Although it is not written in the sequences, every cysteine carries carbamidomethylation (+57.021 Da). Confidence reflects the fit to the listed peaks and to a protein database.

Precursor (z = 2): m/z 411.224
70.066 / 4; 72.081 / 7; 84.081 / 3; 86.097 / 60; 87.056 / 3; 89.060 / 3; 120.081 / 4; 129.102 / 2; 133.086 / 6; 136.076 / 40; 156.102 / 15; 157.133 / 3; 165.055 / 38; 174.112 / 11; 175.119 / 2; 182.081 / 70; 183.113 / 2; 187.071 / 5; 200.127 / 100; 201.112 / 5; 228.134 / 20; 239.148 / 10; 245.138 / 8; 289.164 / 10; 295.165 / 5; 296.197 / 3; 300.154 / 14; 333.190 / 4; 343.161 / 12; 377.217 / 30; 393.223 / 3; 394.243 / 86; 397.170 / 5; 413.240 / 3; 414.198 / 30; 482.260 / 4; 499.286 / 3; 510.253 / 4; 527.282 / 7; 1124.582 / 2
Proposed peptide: NLDALLY
Estimated confidence: almost certain
PTMs: none; Molecular formula: C38H60N8O12; Calculated monoisotopic mass: 820.4331 Da; Share of listed intensity explained: 43%; Bonds covered: 5 of 6; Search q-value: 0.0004; Order not shown by the fragments: N1-L2
Annotated peaks:
* 182.08 = y1+
* 86.10 = imm(L/I)
* 136.08 = imm(Y)
* 414.20 = b4+
* 228.13 = b2+
* 300.15 = int LDA
* 343.16 = b3+
* 527.28 = b5+
* 397.17 = b4-NH3+
* 295.17 = y2+
* 510.25 = b5-NH3+
* 499.29 = a5+
* 87.06 = a1+
* 413.24 = int LDAL

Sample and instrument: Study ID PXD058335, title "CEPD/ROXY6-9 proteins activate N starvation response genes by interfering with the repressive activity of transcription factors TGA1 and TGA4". The origin of the sample is Arabidopsis thaliana. Recorded for this sample: strain: Col-0; material: root; treatment: biotin 150 µM, 1 h; extract: streptavidin pull-down of biotinylated proteins. The peptides come from proteins digested with trypsin. Instrument = Q Exactive HF. The peak lists were processed by MaxQuant, which moves fragments of known charge to their 1+ m/z.